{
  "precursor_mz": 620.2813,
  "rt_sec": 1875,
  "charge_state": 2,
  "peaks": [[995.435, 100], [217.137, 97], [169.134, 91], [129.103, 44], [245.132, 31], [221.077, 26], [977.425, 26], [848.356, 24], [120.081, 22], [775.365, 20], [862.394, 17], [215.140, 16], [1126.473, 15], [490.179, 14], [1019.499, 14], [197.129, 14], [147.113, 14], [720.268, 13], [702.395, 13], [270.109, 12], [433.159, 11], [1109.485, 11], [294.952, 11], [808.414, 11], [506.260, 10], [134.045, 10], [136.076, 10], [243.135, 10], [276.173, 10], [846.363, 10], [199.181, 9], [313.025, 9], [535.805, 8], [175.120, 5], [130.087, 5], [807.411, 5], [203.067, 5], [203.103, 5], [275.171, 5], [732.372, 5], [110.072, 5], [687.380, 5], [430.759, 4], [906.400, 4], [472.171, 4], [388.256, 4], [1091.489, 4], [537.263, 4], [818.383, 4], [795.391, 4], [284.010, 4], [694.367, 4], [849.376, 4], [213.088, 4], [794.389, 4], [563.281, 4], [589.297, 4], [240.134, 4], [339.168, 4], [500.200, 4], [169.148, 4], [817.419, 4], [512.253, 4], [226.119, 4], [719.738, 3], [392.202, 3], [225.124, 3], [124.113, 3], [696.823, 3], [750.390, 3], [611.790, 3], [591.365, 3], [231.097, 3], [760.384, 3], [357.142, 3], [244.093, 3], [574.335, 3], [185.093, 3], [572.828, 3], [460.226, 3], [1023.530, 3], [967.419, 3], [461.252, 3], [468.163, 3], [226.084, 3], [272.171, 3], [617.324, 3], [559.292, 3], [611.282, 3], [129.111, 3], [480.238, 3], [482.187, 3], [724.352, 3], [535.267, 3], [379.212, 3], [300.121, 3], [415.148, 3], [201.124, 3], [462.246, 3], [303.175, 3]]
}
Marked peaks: 134.045: y1 +D; 221.077: y2 +S; 433.159: y4 +PD; 490.179: y5 +G; 720.268: y7 +TE; 848.356: y8 +K; 995.435: y9 +F; 1126.473: y10 +M; 245.132: b2 +LM; 392.202: b3 +F; 750.390: b6 +KTE; 807.411: b7 +G; 1019.499: b9 +PD; 203.067: y2-H2O; 415.148: y4-H2O; 472.171: y5-H2O; 977.425: y9-H2O; 732.372: b6-H2O; 217.137: a2; 611.282: precursor-H2O^2; 185.093: internal PD-CO; 203.103: internal TE-CO; 213.088: internal PD; 231.097: internal TE; 270.109: internal GPD; 276.173: internal FK; 300.121: internal PDS; 357.142: internal GPDS; 506.260: internal FKTE; 120.081: immonium F; 611.790: precursor-H2O^2 iso1
Peptide call: LMFKTEGPDSD
Match confidence: confident
Modifications: none
Formula: C53H82N12O20S
Monoisotopic mass: 1238.5489 Da
Error: -0.7 ppm
Bond coverage: 8 of 10
Source protein: Cellular tumor antigen p53 (TP53, P04637)
Precursor neutral mass: 1238.548 Da
Stretches of unproven order: T5-E6, P8-D9

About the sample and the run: The sample under study is from Homo sapiens. The data were collected using HCD fragmentation.